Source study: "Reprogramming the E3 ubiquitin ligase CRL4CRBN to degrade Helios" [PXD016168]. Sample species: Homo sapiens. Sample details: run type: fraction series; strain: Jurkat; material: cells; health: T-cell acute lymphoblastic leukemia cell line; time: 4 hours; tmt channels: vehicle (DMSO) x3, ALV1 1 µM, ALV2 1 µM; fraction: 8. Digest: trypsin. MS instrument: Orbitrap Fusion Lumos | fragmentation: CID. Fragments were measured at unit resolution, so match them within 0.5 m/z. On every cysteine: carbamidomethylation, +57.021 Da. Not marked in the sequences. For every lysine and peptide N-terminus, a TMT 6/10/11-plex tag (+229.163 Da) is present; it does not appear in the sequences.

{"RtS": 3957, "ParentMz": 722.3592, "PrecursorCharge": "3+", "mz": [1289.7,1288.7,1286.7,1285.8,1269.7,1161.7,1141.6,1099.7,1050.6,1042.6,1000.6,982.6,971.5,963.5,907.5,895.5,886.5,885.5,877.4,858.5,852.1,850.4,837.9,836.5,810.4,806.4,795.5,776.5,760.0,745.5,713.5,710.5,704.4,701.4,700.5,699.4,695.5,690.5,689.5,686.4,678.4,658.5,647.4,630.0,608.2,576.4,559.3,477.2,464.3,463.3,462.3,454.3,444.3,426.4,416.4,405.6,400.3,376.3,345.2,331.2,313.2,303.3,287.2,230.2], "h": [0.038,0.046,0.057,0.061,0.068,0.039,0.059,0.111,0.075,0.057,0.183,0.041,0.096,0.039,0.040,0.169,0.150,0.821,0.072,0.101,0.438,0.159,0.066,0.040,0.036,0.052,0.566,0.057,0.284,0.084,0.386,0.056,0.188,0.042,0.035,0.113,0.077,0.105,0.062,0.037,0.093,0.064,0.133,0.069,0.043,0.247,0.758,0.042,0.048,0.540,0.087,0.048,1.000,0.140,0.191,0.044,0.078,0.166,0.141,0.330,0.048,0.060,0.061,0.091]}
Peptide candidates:
1) CYCPPPPCQEAISK (confidence 99%)
Mods: only the fixed ones
Formula: C88[13C]8H151N21[15N]2O27S3
Calculated monoisotopic mass: 2164.0521 Da
Precursor mass error: +1.7 ppm
Bond coverage: 9 of 13
Organism: Homo sapiens
Precursor neutral mass: 2164.056 Da
Cleavage: one end was not made by the enzyme
Order taken from the database: C1-C3, P7-Q9
Labelled peaks:
376.3 y1
463.3 y2
464.3 y2 13C
576.4 y3
630.0 y9 2+
647.4 y4
678.4 y10 2+
686.4 b9-H2O 2+
695.5 b9 2+
713.5 b3
760.0 b10 2+
776.5 y5
795.5 b11 2+
810.4 b4
852.1 b12 2+
895.5 b13 2+
907.5 b5
1161.7 y8